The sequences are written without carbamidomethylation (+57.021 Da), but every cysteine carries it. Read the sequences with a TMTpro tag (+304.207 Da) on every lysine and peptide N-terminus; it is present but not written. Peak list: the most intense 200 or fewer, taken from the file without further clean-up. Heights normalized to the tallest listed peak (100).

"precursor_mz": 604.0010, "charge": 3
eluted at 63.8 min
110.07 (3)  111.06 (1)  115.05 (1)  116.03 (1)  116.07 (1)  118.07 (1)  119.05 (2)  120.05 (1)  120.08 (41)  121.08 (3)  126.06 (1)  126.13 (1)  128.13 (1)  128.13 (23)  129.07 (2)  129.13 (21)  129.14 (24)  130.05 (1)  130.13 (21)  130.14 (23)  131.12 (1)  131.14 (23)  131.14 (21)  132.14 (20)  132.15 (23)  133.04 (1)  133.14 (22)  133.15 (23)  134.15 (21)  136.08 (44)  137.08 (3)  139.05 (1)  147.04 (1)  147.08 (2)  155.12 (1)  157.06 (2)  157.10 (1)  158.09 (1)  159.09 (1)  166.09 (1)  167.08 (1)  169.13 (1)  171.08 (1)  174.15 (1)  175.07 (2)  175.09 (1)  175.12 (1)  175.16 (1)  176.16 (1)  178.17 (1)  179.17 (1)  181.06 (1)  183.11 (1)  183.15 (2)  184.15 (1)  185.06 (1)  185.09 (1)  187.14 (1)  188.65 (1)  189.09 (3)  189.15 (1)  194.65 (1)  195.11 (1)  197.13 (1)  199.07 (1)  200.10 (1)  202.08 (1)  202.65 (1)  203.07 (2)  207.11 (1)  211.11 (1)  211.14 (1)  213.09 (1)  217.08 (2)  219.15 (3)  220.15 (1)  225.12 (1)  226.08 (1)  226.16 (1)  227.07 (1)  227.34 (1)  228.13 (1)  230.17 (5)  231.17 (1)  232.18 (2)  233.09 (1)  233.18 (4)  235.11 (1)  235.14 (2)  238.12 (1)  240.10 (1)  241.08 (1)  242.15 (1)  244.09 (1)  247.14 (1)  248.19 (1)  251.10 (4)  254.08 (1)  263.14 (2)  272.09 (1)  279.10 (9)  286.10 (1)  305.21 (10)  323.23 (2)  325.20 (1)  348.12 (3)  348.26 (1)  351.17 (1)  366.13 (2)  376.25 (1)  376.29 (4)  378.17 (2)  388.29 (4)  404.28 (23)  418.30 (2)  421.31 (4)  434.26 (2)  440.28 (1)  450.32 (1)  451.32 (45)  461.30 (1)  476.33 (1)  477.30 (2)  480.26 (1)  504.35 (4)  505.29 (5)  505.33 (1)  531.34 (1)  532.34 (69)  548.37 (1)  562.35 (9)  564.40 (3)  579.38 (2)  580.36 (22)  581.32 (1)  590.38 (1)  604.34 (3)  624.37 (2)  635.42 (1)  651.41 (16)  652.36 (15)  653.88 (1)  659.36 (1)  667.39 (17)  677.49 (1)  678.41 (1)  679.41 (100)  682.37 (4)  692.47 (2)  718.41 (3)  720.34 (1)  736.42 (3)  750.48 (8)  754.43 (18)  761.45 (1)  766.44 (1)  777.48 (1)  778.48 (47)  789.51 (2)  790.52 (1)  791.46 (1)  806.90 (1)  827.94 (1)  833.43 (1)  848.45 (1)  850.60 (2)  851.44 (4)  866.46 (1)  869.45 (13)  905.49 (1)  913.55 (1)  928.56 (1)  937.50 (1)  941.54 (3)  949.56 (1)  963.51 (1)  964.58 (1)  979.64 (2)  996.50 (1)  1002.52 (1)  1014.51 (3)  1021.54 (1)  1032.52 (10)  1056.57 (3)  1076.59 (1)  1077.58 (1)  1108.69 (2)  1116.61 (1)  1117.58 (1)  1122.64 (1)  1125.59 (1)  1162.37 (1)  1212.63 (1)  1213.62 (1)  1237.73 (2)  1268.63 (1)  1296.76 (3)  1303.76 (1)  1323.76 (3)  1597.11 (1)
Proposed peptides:
#1 VQFVYDSSEK (0.99)
Chemical formula: C70[13C]14H130N14[15N]4O25; Calculated mass: 1808.9806 Da; Explained intensity: 84%; Bonds covered: 9 of 9; Source protein: Lysosome-associated membrane glycoprotein 5 (Lamp5, Q5PPI4); Location: 141-150; Observed mass: 1808.981 Da
Ion assignments:
120.08 imm. F
121.08 imm. F 13C
126.13 reporter
128.13 reporter
128.13 reporter
129.13 reporter
129.14 reporter
130.13 reporter
130.14 reporter
131.14 reporter
131.14 reporter
132.14 reporter
132.15 reporter
133.14 reporter
133.15 reporter
134.15 reporter
136.08 imm. Y
137.08 imm. Y 13C
147.08 int SS-CO
157.06 int SS-H2O
175.07 int SS
185.06 int DS-H2O
189.09 int SE-CO
199.07 int SE-H2O
203.07 int DS
217.08 int SE
219.15 int FV-CO
220.15 int FV-CO 13C
226.16 y1++
247.14 int FV
251.10 int YD-CO
279.10 int YD
305.21 tag ion
325.20 y3-H2O++
348.12 int YDS-H2O
366.13 int YDS
376.29 a1
378.17 int VYD
404.28 b1
451.32 y1
504.35 a2
532.34 b2
562.35 y2-H2O
580.36 y2
651.41 a3
667.39 y3
679.41 b3
736.42 y4-H2O
750.48 a4
754.43 y4
761.45 b4-NH3
778.48 b4
851.44 y5-H2O
869.45 y5
913.55 a5
941.54 b5
1014.51 y6-H2O
1032.52 y6
1056.57 b6
1125.59 b7-H2O
1212.63 b8-H2O

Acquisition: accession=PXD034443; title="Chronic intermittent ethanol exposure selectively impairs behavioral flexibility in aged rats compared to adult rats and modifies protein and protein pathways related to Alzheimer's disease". Material from Rattus norvegicus was analysed. Experimental condition: material: hippocampus; time: aged (70 weeks old at start); tmt mix: ethanol gavage and water gavage rats; fraction: 6. Digestion enzyme: trypsin. The mass spectrometer was Q Exactive HF.